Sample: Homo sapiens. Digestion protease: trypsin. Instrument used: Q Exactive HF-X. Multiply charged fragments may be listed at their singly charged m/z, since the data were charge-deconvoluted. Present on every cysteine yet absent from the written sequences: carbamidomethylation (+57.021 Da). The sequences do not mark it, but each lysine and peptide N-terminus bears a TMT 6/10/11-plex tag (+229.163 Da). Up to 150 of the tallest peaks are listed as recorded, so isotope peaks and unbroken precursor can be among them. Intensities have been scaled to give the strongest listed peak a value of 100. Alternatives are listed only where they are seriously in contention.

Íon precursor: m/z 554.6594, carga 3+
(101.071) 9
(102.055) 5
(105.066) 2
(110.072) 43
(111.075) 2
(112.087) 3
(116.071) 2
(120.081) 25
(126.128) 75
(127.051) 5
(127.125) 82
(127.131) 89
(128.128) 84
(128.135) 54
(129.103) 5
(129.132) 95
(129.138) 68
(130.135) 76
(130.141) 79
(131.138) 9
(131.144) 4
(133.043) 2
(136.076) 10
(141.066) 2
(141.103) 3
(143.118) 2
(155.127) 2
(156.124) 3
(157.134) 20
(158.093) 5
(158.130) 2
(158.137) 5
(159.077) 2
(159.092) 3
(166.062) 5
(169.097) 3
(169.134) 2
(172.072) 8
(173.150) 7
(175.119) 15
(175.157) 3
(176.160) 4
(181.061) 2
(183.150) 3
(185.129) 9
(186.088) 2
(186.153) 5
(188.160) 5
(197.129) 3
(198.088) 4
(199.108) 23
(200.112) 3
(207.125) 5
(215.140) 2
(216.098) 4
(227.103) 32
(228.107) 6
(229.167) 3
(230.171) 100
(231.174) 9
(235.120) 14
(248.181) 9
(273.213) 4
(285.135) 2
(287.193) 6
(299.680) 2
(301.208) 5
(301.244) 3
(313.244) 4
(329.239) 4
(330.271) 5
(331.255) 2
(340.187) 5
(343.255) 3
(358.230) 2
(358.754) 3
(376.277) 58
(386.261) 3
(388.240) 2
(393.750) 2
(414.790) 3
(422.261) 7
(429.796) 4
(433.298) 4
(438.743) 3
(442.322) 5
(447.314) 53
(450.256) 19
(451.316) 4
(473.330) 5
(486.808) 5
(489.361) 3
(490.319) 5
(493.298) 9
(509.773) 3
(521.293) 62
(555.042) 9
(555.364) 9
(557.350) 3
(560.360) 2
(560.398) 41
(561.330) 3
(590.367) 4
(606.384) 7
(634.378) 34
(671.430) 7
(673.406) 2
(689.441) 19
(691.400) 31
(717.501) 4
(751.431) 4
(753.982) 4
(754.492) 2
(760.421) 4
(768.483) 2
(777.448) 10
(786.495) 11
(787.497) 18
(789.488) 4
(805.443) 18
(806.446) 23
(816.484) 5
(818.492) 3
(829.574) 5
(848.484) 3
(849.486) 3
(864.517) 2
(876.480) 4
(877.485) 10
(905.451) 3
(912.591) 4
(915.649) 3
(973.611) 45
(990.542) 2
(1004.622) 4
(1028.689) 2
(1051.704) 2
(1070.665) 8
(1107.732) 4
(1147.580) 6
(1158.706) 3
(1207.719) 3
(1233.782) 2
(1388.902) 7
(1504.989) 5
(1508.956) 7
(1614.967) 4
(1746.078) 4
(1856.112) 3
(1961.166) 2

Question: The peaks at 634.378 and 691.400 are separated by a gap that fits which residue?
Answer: A gap of 57.022 fits glycine (G), residue mass 57.021.

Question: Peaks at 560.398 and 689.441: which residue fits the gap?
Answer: Taking the difference yields 129.043, in agreement with glutamate (E), residue mass 129.043.

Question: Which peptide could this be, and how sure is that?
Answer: GYAIGNAPELAK
Reliability: 0.99

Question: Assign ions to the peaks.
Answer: immonium E (102.055), reporter ion (126.128), reporter ion (127.125), reporter ion (127.131), reporter ion (128.128), reporter ion (128.135), reporter ion (129.132), reporter ion (129.138), reporter ion (130.135), reporter ion (130.141), reporter ion (131.138), reporter ion (131.144), immonium Y (136.076), tag ion (230.171), tag ion iso1 (231.174), b1 (287.193), int PEL (340.187), y1 (376.277), y5 2+ (393.750), a2 (422.261), y2 (447.314), b2 (450.256), a3 (493.298), b3 (521.293), y3 (560.398), a4 (606.384), b4 (634.378), y4-H2O (671.430), y4 (689.441), b5 (691.400), y5-H2O (768.483), a6 (777.448), y5 (786.495), b6 (805.443), a7 (848.484), b7 (876.480)

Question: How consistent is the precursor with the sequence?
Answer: The error is +0.6 ppm, given a calculated m/z of 554.6591.

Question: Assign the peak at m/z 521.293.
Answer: m/z 521.293 represents b3, namely the first 3 residues (GYA), charge 1+.